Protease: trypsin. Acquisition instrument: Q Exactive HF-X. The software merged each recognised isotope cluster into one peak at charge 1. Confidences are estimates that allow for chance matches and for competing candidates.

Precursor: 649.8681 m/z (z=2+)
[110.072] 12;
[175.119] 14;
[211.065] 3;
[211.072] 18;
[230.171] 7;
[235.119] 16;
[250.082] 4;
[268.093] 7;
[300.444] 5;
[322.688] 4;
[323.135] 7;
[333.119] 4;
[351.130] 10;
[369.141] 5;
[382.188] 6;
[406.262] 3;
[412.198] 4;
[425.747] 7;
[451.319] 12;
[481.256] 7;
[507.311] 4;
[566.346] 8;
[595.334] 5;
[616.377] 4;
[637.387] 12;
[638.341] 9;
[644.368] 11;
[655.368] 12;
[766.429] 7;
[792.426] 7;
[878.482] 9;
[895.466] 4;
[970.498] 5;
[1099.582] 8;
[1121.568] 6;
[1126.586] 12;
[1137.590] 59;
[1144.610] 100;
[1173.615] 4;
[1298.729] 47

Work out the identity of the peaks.
175.119 -> y1 +R, 655.368 -> y5, 792.426 -> y6 +H, 406.262 -> b1 +[TMTpro]-T, 507.311 -> b2 +T, 644.368 -> b3 +H, 878.482 -> b5 +PH, 638.341 -> y5-17, 616.377 -> a3, 1298.729 -> precursor, 110.072 -> imm(H)

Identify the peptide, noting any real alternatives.
[TMTpro]-TTHPHFVR
Confidence in the match: highly likely

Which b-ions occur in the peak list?
b1, b2, b3 and b5.

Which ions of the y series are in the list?
y1, y5 and y6.